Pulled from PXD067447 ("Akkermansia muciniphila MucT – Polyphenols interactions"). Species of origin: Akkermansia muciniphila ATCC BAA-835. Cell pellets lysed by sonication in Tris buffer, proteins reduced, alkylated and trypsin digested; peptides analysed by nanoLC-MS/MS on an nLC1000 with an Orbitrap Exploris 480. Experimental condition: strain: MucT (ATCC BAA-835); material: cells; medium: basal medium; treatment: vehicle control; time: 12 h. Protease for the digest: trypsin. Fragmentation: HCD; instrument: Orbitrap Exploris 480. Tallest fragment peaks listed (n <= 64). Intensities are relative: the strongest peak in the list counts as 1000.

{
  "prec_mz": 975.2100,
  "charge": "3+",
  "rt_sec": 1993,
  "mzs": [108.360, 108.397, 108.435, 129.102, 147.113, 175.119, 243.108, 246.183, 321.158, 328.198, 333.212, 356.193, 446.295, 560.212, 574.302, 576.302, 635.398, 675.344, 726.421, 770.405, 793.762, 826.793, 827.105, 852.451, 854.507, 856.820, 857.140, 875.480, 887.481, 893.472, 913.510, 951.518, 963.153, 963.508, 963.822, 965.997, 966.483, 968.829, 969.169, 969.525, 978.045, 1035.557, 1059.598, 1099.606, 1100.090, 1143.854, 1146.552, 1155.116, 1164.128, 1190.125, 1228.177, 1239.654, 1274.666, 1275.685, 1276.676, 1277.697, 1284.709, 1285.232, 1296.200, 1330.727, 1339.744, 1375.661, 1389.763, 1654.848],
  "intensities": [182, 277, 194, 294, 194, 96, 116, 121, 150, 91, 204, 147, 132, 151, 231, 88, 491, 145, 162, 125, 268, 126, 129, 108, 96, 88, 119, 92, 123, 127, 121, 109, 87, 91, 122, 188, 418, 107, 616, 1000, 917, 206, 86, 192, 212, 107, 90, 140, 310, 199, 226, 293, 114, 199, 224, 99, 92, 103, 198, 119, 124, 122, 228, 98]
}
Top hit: ANGLLKEKDPSLSGEDVREGLVAVISVK
How sure: near certain
Modifications: none; Monoisotopic mass: 2922.6026 Da; Cleavages seen: 15 of 27; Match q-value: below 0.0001; From protein: DNA gyrase subunit B (gyrB, B2URM5); Protein's organism: Akkermansia muciniphila; Residues the ladder does not order: A1-N2, P10-E15, V17-A23
Interpreted peaks: 969.525 b9+; 978.045 y19++; 635.398 y12++; 1164.128 y22++; 129.102 y1-H2O+; 1239.654 b24++; 1228.177 y23++; 1035.557 y20++; 333.212 y3+; 1190.125 b23++; 1296.200 b25++; 147.113 y1+; 1099.606 y21++; 726.421 b7+; 356.193 b4+; 1155.116 y22-H2O++; 446.295 y4+; 770.405 b15++; 1339.744 b26++; 913.510 y26+++; 246.183 y2+; 1330.727 b26-H2O++; 243.108 b3+; 951.518 b9-H2O+; 1654.848 b16+; 854.507 b8+; 1284.709 y24++; 328.198 a4+